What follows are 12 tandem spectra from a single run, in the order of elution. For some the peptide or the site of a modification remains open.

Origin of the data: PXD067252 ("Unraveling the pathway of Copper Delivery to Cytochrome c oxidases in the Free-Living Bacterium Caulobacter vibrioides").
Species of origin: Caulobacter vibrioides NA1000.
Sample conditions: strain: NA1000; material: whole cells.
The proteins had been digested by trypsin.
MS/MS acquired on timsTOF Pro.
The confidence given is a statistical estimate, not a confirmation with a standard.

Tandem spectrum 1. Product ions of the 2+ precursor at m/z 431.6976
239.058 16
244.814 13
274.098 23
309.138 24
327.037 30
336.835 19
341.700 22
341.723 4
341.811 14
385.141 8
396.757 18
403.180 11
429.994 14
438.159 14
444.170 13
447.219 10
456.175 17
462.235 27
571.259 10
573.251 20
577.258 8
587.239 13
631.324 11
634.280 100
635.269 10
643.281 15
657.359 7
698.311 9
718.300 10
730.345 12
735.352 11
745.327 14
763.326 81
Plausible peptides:
* VEGDTADR, probability 99%
Formula: C33H55N11O16; Matched intensity: 38%; Bond coverage: 5 of 7; Source protein: Glycosyltransferase involved in cell wall biogenesis (CCNA_01392, A0A0H3C6E9); Species: Caulobacter vibrioides
Marked peaks:
462.235,y4
573.251,b6
577.258,y5
634.280,y6
763.326,y7

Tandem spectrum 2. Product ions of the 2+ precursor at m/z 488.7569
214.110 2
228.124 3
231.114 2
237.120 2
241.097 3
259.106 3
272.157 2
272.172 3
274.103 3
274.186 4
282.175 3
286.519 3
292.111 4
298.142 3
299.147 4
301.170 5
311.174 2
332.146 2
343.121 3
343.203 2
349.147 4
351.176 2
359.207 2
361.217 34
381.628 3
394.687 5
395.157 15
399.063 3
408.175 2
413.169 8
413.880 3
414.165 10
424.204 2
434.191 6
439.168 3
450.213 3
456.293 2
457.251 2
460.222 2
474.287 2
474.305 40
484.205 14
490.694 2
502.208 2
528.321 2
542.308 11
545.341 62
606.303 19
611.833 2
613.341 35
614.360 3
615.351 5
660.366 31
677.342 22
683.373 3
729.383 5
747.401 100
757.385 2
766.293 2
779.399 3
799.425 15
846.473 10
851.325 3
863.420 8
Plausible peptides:
* EVSDALSVR selected as M+1, probability 90%
Formula: C40H70N12O16; Matched intensity: 57%; Bond coverage: 7 of 8
Marked peaks:
274.103,internal-SDA
274.186,y2
298.142,b3-H2O
343.203,y3-H2O
361.217,y3
413.169,b4-H2O
456.293,y4-H2O
474.305,y4
484.205,b5-H2O
502.208,b5
528.321,y5-NH3
545.341,y5
660.366,y6
729.383,y7-H2O
747.401,y7
846.473,y8

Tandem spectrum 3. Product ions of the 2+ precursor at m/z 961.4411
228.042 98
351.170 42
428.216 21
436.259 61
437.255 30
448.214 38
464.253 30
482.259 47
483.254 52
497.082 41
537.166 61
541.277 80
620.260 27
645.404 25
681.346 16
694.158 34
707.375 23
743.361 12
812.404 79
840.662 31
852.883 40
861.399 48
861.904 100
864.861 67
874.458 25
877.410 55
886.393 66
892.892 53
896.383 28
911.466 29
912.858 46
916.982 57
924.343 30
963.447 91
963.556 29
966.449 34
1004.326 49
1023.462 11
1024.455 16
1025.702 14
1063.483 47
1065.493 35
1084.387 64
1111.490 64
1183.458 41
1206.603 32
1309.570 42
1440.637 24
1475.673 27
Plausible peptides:
* EAPAIMQASGASC[Carbamidomethyl]TVSDAR, probability 75%
* EAPALMQASGASC[Carbamidomethyl]TVSDAR, probability 15%
The I/L forms fit the peaks equally well.
Marked peaks under the best match:
351.170,b4-H2O
448.214,y4
464.253,b5-H2O
482.259,b5
812.404,b8
852.883,y17-NH3²⁺
861.399,y17²⁺
966.449,y9
1023.462,y10
1309.570,y13
1440.637,y14

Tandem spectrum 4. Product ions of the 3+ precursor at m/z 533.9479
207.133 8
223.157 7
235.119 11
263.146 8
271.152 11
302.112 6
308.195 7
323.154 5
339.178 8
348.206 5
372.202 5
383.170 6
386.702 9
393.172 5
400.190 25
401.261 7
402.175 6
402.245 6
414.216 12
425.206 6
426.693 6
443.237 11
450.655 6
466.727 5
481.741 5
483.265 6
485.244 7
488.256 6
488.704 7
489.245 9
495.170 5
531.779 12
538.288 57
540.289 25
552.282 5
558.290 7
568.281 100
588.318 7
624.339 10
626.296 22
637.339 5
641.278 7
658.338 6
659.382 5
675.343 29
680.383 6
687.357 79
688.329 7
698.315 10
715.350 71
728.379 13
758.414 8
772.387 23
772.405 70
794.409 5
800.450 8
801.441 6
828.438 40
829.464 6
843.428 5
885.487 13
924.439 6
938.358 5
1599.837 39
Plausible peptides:
* RNEPAFLPHIYDK, probability 99%
Formula: C74H110N20O20; Matched intensity: 71%; Bond coverage: 8 of 12; Source protein: Mg-dependent Dnase TatD (CCNA_01898, A0A0H3C8G2); Species: Caulobacter vibrioides
Marked peaks:
235.119,internal-PH
271.152,b2
348.206,internal-LPH
372.202,a3
383.170,b3-NH3
386.702,y6²⁺
400.190,b3
414.216,internal-HIY
425.206,y3
443.237,y7²⁺
531.779,b9²⁺
538.288,y4
540.289,a5
568.281,b5
588.318,b10²⁺
626.296,internal-PHIYD
675.343,y5
687.357,a6
698.315,b6-NH3
715.350,b6
772.405,y6
828.438,b7
885.487,y7
1599.837,p

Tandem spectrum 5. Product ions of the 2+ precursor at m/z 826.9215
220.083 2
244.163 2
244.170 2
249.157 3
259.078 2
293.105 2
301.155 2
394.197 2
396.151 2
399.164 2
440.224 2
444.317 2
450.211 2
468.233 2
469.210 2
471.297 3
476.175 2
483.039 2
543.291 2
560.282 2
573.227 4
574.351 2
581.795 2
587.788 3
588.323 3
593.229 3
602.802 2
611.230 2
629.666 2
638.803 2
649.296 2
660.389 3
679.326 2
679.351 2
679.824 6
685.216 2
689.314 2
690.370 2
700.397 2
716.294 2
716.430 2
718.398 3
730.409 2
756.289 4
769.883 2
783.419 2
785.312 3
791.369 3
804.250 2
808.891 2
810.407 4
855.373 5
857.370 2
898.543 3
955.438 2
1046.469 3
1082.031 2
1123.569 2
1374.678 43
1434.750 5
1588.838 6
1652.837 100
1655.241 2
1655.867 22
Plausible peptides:
* AM[Oxidation]GHEDVVVLDGGLPK, probability 90%
Formula: C71H117N19O24S; Matched intensity: 7%; Bond coverage: 5 of 15; Source protein: 3-mercaptopyruvate sulfurtransferase (CCNA_01492, A0A0H3C879); Species: Caulobacter vibrioides
Marked peaks:
244.163,y2
471.297,y5
593.229,b6-CH4SO
756.289,b7
855.373,b8
1434.750,y14

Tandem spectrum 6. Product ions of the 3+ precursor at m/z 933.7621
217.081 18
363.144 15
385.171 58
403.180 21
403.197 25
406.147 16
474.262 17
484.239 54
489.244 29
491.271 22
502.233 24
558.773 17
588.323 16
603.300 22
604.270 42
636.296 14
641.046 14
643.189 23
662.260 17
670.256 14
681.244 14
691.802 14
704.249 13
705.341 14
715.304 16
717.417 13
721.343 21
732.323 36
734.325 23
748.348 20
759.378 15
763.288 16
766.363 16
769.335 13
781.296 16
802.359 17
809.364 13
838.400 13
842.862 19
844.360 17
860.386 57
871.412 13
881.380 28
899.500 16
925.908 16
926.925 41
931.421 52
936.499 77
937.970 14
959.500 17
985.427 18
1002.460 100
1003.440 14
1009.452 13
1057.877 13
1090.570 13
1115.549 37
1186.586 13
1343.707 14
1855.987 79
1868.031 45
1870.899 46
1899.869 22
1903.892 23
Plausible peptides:
* TDVSVTYDSADQPYAAIAAQQDGQER, probability 99%
Formula: C117H179N33O47; Matched intensity: 42%; Bond coverage: 14 of 25; Source protein: LptE superfamily protein (CCNA_03866, A0A0H3CG81); Species: Caulobacter vibrioides
Marked peaks:
217.081,b2
385.171,b4-H2O
403.180,b4
403.197,internal-PYAA
484.239,b5-H2O
489.244,y4
603.300,b6
604.270,y5
715.304,y6-NH3
732.323,y6
748.348,b7-H2O
759.378,y14²⁺
766.363,b7
860.386,y7
881.380,b8
931.421,y8
985.427,y9-NH3
1002.460,y9
1115.549,y10
1186.586,y11

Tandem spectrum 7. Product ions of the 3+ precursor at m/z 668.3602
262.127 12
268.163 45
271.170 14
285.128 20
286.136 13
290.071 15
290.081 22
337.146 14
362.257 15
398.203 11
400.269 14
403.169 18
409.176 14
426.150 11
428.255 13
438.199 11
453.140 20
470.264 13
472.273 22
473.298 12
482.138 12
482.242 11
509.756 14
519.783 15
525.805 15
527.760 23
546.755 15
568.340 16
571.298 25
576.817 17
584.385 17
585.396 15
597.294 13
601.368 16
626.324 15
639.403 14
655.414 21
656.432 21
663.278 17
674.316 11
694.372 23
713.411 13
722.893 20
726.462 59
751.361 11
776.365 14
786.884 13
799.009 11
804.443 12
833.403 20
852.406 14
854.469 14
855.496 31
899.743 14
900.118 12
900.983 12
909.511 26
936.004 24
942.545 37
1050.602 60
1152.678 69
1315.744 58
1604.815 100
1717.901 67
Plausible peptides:
* ATILC[Carbamidomethyl]EYPISEAALARPK, probability 99%
Formula: C89H147N23O27S; Matched intensity: 43%; Bond coverage: 11 of 17; Source protein: Lysyl-tRNA synthetase (CCNA_00757, A0A0H3C7Q6); Species: Caulobacter vibrioides
Marked peaks:
268.163,b3-H2O
290.081,internal-C[Carbamidomethyl]E
400.269,y3
428.255,y8²⁺
584.385,y5
655.414,y6
722.893,y13²⁺
726.462,y7
833.403,b7-H2O
855.496,y8
942.545,y9
1152.678,y11
1315.744,y12
1604.815,y14
1717.901,y15

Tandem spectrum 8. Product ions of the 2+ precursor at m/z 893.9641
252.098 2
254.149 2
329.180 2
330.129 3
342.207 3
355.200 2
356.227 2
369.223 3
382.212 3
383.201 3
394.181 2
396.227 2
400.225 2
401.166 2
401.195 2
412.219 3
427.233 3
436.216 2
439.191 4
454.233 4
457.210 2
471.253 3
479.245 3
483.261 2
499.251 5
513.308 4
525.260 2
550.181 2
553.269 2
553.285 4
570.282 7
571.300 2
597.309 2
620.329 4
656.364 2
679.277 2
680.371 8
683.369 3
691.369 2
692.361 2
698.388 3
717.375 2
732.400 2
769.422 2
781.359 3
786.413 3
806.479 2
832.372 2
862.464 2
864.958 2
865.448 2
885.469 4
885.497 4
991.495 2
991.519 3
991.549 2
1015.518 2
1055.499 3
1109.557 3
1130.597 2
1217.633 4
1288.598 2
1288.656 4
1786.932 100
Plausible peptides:
* EGGLAAAINALDAHGGPPR, probability 90%
Formula: C76H123N25O25; Matched intensity: 17%; Bond coverage: 8 of 18; Source protein: Phospholipase D (CCNA_00556, A0A0H3C739); Species: Caulobacter vibrioides
Marked peaks:
369.223,y3
471.253,a6
483.261,y5
499.251,b6
570.282,b7
620.329,y6
680.371,y14²⁺
683.369,b8
691.369,y7
1217.633,y12
1288.656,y13

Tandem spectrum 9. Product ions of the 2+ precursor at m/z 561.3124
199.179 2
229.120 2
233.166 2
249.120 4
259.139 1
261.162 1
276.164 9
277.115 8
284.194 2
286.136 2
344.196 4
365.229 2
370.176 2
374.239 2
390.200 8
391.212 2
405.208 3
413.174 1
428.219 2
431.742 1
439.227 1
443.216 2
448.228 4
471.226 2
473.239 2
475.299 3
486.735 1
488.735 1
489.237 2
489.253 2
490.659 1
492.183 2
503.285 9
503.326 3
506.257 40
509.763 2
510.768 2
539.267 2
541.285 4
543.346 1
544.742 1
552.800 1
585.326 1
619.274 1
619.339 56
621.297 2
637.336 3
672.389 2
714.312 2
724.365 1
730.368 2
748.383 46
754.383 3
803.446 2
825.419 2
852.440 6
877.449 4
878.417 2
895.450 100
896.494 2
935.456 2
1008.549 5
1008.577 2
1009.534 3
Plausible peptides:
* LIFEITETR, probability 99%
Formula: C51H84N12O16; Matched intensity: 75%; Bond coverage: 6 of 8; Source protein: PAS-containing EAL phosphodiesterase (CCNA_01140, A0A0H3C782); Species: Caulobacter vibrioides
Marked peaks:
199.179,a2
249.120,internal-FE-CO
259.139,y2-NH3
276.164,y2
277.115,internal-FE
374.239,b3
390.200,internal-IFE
405.208,y3
439.227,y7-H2O²⁺
448.228,y7²⁺
503.285,b4
506.257,y4
552.800,p-NH3²⁺
619.339,y5
730.368,y6-H2O
748.383,y6
878.417,y7-NH3
895.450,y7

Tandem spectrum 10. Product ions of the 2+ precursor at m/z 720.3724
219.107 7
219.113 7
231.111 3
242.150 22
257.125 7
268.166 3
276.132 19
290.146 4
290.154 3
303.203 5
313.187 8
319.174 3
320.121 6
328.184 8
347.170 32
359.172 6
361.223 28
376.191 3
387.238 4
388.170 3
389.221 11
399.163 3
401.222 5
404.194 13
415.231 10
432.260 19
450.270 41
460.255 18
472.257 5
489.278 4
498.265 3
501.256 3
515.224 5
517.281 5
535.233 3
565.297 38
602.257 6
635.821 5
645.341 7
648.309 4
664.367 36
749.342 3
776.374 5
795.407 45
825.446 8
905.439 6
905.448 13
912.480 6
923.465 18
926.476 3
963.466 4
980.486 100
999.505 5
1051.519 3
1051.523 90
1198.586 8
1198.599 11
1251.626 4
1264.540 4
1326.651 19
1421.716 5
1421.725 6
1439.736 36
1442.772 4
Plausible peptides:
* IGAFAGQMVDFGVK, probability 99%
Formula: C66H102N16O18S; Matched intensity: 79%; Bond coverage: 10 of 13; Source protein: D-3-phosphoglycerate dehydrogenase (CCNA_03322, A0A0H3CCT7); Species: Caulobacter vibrioides
Marked peaks:
219.113,internal-AF
242.150,b3
257.125,internal-AGQ
276.132,internal-GAF
303.203,y3
347.170,internal-GAFA
359.172,internal-QMV
361.223,a4
389.221,b4
404.194,internal-FAGQ
432.260,y4-H2O
450.270,y4
460.255,b5
489.278,a6
517.281,b6
565.297,y5
645.341,b7
664.367,y6
776.374,b8
795.407,y7
905.448,y8-H2O
923.465,y8
963.466,y9-NH3
980.486,y9
1051.523,y10
1198.586,y11
1251.626,y12-H2O
1326.651,y13
1439.736,p
Likely interfering peptide: VLDLSSPEDLVPR, charge 2, m/z 720.39; its peaks: b3 328.184, y7 825.446, y8 912.480, y9 999.505

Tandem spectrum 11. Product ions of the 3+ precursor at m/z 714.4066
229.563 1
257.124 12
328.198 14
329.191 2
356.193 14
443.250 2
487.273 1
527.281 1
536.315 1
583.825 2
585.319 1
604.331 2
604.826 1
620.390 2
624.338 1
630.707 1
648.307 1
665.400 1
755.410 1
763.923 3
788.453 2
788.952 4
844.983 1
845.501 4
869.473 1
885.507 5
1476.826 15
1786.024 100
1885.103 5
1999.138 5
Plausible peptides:
* AANVPLVPGRPPPPELFELK, probability 90%
Formula: C101H161N25O26; Matched intensity: 86%; Bond coverage: 8 of 19; Source protein: Putative pyruvate, phosphate dikinase regulatory protein (CC_0001, Q9AC59); Species: Caulobacter vibrioides
Marked peaks:
257.124,b3
328.198,a4
356.193,b4
536.315,y4
583.825,y10²⁺
620.390,internal-PLVPGR
665.400,b7
788.453,y14²⁺
788.952,y14²⁺+i
844.983,y15²⁺
1476.826,y13
1786.024,y16
1885.103,y17
1999.138,y18

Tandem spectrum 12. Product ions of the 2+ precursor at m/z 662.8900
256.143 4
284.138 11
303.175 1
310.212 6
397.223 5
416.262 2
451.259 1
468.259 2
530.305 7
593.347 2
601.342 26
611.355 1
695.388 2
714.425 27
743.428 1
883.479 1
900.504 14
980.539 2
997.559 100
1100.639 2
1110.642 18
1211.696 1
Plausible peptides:
* ITLPWIANLGAR, probability 99%
Formula: C62H101N17O15; Matched intensity: 98%; Bond coverage: 9 of 11; Source protein: Long-chain fatty acid transport protein (CCNA_02179, A0A0H3CA13); Species: Caulobacter vibrioides
Marked peaks:
256.143,internal-PW-CO
284.138,internal-PW
303.175,y3
310.212,b3-H2O
397.223,internal-LPW
416.262,y4
468.259,internal-PWIA
530.305,y5
593.347,b5-H2O
601.342,y6
611.355,b5
695.388,internal-PWIANL
714.425,y7
883.479,y8-NH3
900.504,y8
980.539,y9-NH3
997.559,y9
1110.642,y10
1211.696,y11